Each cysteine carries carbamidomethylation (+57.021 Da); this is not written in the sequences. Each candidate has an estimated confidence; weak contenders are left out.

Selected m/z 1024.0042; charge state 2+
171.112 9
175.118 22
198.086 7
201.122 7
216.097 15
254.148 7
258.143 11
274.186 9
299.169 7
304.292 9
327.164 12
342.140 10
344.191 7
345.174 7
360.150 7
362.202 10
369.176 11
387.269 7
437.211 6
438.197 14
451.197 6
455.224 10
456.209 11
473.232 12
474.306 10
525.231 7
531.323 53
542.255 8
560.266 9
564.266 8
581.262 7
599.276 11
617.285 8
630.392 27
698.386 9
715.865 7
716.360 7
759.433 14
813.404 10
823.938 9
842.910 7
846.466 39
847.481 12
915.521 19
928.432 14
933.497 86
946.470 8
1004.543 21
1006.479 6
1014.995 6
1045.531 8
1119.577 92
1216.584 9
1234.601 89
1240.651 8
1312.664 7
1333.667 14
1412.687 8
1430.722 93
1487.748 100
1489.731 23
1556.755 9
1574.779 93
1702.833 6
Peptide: LGSSQSGPVDWSSEVGSLVR [very high]
Modified residues: none
Molecular formula: C87H139N25O32
Monoisotopic mass: 2046.0018 Da
Precursor error: -3.9 ppm
Bond coverage: 18 of 19
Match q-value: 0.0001
From protein: WD domain, G-beta repeat-containing protein (TGGT1_311400, S7UT11)
Position in protein: 793-812
Peaks accounted for: 171.11 = b2 | 175.12 = y1 | 198.09 = int SQ-H2O | 201.12 = int SL | 216.10 = int SQ | 254.15 = int GPV | 258.14 = b3 | 274.19 = y2 | 327.16 = b4-H2O | 345.17 = b4 | 360.15 = int GSSQ | 369.18 = int GPVD | 387.27 = y3 | 455.22 = b5-H2O | 456.21 = b5-NH3 | 473.23 = b5 | 474.31 = y4 | 531.32 = y5 | 542.26 = b6-H2O | 560.27 = b6 | 599.28 = b7-H2O | 617.29 = b7 | 630.39 = y6 | 715.87 = y13++ | 716.36 = y13++ M+1 | 759.43 = y7 | 813.40 = b9 | 842.91 = y16-H2O++ | 846.47 = y8 | 928.43 = b10 | 933.50 = y9 | 1015.00 = prec-H2O++ | 1119.58 = y10 | 1216.58 = y11-H2O | 1234.60 = y11 | 1333.67 = y12 | 1430.72 = y13 | 1487.75 = y14 | 1556.76 = y15-H2O | 1574.78 = y15 | 1702.83 = y16

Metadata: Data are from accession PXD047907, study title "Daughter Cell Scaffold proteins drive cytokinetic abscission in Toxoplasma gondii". Organism of origin: Toxoplasma gondii GT1. Conditions of this sample: material: tachyzoites. The protease used was trypsin. The measurements were made on Q Exactive.